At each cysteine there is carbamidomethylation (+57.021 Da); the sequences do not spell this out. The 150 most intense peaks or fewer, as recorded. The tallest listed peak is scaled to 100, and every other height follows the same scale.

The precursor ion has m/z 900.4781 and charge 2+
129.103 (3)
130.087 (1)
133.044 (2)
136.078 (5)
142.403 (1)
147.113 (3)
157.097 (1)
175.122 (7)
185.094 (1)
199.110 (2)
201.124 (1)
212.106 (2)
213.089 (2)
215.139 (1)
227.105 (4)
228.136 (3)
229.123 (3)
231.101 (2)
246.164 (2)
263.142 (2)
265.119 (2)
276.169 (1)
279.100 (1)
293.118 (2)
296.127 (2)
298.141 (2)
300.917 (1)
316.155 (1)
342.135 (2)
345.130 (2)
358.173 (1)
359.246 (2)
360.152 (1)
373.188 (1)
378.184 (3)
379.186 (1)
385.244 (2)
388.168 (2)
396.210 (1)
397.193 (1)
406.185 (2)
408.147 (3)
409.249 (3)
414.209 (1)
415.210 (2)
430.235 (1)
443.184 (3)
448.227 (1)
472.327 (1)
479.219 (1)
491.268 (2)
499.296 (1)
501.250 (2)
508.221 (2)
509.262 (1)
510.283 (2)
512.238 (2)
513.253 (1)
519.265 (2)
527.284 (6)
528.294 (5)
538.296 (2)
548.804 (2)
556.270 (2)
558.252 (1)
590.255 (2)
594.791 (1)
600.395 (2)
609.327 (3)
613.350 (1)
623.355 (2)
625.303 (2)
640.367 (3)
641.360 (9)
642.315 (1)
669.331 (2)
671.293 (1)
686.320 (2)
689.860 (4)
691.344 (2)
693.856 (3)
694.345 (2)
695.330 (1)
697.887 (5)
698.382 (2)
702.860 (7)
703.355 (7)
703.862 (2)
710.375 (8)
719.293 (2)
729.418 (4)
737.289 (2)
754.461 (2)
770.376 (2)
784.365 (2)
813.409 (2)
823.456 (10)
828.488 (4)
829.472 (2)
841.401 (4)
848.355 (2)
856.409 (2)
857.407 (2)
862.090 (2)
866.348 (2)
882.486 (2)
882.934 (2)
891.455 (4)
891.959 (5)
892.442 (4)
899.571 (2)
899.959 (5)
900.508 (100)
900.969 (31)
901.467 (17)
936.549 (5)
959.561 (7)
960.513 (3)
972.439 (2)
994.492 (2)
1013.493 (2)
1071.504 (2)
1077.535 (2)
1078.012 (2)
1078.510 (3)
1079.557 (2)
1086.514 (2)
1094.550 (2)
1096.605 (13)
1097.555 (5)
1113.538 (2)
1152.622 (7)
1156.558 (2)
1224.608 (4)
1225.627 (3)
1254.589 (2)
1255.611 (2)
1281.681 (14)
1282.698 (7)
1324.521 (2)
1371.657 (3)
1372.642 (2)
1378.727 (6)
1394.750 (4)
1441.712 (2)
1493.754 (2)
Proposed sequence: GGSGFLGQHMVEQLLAR
P(correct): 99%
Lower-ranked matches: none close
Molecular formula: C78H126N24O23S; Calculated mass: 1798.9148 Da; Precursor error: +14.9 ppm; Cleavages seen: 10 of 16; Source protein: Sterol-4-alpha-carboxylate 3-dehydrogenase, decarboxylating (NSDHL, Q15738); Organism: Homo sapiens; Peptide ends: one end was not made by the enzyme
Fragment annotation: 175.122 (y1); 359.246 (y3); 388.168 (b5-18); 472.327 (y4); 491.268 (a6); 501.250 (b6-18); 519.265 (b6); 548.804 (y9^2); 600.395 (y5); 686.320 (b8-18); 697.887 (y12^2); 729.418 (y6); 813.409 (b16^2); 828.488 (y7); 841.401 (b9); 891.455 (p-18^2); 891.959 (p-17^2); 972.439 (b10); 1071.504 (b11); 1079.557 (y9-17); 1096.605 (y9); 1281.681 (y11); 1394.750 (y12); 1441.712 (b14)

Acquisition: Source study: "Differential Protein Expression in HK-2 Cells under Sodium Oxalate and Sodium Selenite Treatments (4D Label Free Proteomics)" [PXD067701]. The sample was prepared from Homo sapiens. Recorded for this sample: strain: HK-2; material: cells; treatment: sodium oxalate. The protease here was trypsin. Mass spectrometer: Q Exactive. Fragmentation method: HCD.